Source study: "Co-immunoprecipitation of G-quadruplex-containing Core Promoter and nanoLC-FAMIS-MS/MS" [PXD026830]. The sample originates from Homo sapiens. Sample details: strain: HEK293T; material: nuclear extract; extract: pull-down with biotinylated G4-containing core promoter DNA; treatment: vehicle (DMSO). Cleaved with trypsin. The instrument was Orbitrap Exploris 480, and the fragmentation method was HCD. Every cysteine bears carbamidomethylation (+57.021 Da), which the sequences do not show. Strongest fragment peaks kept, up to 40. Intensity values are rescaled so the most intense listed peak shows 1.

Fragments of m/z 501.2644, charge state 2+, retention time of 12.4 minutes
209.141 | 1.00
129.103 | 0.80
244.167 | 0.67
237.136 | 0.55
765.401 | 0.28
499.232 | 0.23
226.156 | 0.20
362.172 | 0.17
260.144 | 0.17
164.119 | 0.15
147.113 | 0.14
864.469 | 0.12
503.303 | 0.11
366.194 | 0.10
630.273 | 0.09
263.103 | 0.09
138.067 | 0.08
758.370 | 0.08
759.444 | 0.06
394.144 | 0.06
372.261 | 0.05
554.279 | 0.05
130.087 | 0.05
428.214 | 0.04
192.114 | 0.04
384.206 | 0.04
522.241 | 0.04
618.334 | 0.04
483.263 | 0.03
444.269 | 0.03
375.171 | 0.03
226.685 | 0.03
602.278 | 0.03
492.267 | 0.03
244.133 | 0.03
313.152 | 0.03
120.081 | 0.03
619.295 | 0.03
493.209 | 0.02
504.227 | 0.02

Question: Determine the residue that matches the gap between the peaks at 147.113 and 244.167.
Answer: The two peaks differ by 97.054; this matches proline (P), residue mass 97.053.

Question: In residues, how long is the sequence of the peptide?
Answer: 8 amino acid residues.

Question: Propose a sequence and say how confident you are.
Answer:
* HVFDMKPK 0.99

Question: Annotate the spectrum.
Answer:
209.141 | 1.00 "a2"
129.103 | 0.80 "y1-18"
244.167 | 0.67 "y2"
237.136 | 0.55 "b2"
765.401 | 0.28 "y6"
499.232 | 0.23 "b4"
226.156 | 0.20 "y2-18"
362.172 | 0.17 "internal-VFD"
260.144 | 0.17 "internal-MK"
164.119 | 0.15 "?"
147.113 | 0.14 "y1"
864.469 | 0.12 "y7"
503.303 | 0.11 "y4"
366.194 | 0.10 "b3-18"
630.273 | 0.09 "b5"
263.103 | 0.09 "internal-FD"
138.067 | 0.08 "?"
758.370 | 0.08 "b6"
759.444 | 0.06 "?"
394.144 | 0.06 "internal-FDM"
372.261 | 0.05 "y3"
554.279 | 0.05 "?"
130.087 | 0.05 "y1-17"
428.214 | 0.04 "b7^2"
192.114 | 0.04 "?"
384.206 | 0.04 "b3"
522.241 | 0.04 "internal-FDMK"
618.334 | 0.04 "y5"
483.263 | 0.03 "?"
444.269 | 0.03 "?"
375.171 | 0.03 "internal-DMK"
226.685 | 0.03 "?"
602.278 | 0.03 "a5"
492.267 | 0.03 "parent-18^2"
244.133 | 0.03 "?"
313.152 | 0.03 "?"
120.081 | 0.03 "immonium F"
619.295 | 0.03 "?"
493.209 | 0.02 "?"
504.227 | 0.02 "?"

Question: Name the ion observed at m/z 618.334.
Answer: m/z 618.334 is identified as y5, representing the last 5 residues (DMKPK), charge 1+.